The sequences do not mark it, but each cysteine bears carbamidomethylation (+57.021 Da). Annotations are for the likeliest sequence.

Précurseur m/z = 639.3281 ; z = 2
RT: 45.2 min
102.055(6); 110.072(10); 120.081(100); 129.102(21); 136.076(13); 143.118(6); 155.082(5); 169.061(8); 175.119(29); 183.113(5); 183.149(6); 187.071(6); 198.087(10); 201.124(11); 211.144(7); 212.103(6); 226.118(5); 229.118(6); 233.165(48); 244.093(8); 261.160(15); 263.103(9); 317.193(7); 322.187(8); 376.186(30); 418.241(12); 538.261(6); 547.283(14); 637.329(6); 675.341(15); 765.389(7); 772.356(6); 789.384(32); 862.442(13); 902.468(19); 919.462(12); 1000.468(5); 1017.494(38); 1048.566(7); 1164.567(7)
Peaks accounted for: E immonium (102.06), F immonium (120.08), y1 (175.12), int(DL-CO) (201.12), int(DL) (229.12), a2 (233.17), b2 (261.16), int(FD) (263.10), y3 (317.19), b3 (376.19), y4 (418.24), y5 (547.28), y6 (675.34), y7-NH3 (772.36), y7 (789.38), y8 (902.47), y9-NH3 (1000.47), y9 (1017.49), y10 (1164.57)
Peptide: LFDLNQETAAR
Match probability: 0.99
Alternatives: none close
Modified residues: none
Molecular formula: C55H88N16O19
Precursor mass error: +0.4 ppm
Bonds covered: 9 of 10
Observed mass: 1276.642 Da
Order not shown by the fragments: none

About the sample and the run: Organism of origin: Synechococcus elongatus PCC 7942 = FACHB-805. Recorded for this sample: strain: PCC 7942; material: isolated thylakoid membranes; genotype: wild type; medium: BG11; treatment: growth light (40 µmol photons m-2 s-1); time: 14 days. Cleaved with trypsin. Data acquired on Q Exactive.